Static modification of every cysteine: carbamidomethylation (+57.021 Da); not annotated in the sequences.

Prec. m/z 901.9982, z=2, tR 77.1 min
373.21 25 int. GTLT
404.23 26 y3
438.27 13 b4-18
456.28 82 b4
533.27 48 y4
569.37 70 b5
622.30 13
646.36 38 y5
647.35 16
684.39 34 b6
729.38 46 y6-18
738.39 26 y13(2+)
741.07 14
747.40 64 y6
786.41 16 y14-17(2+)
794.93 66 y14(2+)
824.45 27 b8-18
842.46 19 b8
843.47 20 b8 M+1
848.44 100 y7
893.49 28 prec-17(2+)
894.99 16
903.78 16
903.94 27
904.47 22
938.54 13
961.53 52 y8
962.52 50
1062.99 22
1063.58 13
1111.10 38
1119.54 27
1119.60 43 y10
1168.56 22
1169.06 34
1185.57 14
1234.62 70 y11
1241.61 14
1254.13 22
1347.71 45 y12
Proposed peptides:
* TLLQLDGTLTTLETQR, 0.99
Modified residues: none | Theoretical neutral mass: 1801.9785 Da | Explained intensity: 71%

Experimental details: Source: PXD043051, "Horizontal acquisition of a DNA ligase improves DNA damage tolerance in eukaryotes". This sample is of Adineta vaga origin. Experimental condition: material: whole animal soluble protein extract. Digestion enzyme: trypsin. Source instrument: timsTOF Pro.